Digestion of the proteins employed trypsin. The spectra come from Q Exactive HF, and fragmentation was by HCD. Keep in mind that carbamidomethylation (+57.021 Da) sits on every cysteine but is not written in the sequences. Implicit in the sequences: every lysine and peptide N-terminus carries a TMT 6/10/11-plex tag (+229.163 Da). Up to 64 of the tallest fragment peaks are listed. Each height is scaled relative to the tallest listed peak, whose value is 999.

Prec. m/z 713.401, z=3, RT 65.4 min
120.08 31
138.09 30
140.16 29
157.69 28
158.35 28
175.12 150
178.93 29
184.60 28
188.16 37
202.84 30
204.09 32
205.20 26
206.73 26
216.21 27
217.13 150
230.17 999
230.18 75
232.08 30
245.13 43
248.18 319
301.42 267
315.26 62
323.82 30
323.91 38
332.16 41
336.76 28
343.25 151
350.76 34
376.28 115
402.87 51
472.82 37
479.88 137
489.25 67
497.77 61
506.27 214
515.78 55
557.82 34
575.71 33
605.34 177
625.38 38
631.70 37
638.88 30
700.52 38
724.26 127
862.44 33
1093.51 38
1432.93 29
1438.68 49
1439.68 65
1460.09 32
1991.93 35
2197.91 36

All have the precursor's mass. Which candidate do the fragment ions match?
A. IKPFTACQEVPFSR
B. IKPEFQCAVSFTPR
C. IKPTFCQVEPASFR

Answer A: IKPFTACQEVPFSR. The matched b and y ions number 11 for A, 5 for B and 6 for C.

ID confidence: near certain, 99%
Interpreted peaks: 120.08 -> Imm-F; 175.12 -> y1; 230.17 -> tag ion; 245.13 -> y4-NH3 2+; 315.26 -> a1; 332.16 -> internal-PFS; 343.25 -> b1; 350.76 -> b2 2+; 472.82 -> b4 2+; 489.25 -> y4-NH3; 506.27 -> y4; 605.34 -> y5; 638.88 -> b7 2+; 700.52 -> b2; 862.44 -> y7; 1093.51 -> y9; 1438.68 -> y12; 1439.68 -> y12 iso1